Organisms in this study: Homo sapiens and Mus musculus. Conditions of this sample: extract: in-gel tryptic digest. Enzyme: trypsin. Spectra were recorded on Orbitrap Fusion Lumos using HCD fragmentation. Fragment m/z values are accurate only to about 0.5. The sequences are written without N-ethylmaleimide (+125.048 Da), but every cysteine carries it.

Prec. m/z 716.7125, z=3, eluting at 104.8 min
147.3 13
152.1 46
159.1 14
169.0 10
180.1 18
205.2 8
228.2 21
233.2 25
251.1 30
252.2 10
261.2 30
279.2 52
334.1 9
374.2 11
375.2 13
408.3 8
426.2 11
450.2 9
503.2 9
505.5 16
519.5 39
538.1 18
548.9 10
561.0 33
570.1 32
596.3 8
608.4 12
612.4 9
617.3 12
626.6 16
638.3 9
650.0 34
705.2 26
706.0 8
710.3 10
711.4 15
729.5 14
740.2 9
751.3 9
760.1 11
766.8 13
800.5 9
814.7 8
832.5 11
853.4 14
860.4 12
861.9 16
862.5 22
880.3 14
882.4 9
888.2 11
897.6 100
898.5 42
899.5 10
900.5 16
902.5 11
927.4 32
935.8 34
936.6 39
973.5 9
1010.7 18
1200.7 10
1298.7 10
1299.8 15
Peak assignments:
  147.3 y1
  374.2 y3
  503.2 y4
  729.5 y6
  800.5 y7
  897.6 y8
  1010.7 y9
  861.9 y16^2+
  935.8 y17^2+
  180.1 b1
  279.2 b2
  426.2 b3
  612.4 b4
  900.5 b8
  519.5 b9^2+
  570.1 b10^2+
  626.6 b11^2+
  710.3 b13^2+
  766.8 b14^2+
  888.2 b16^2+
  760.1 y15-H2O^2+
  261.2 b2-H2O
  408.3 b3-H2O
  882.4 b8-H2O
  561.0 b10-H2O^2+
  814.7 b15-H2O^2+
  152.1 a1
  251.1 a2
  159.1 immonium W
  898.5 y8 iso1
Candidates, best first:
- [+42.0106]-HVFWGSGSHTLPALLENLK [80%]
- other [20%]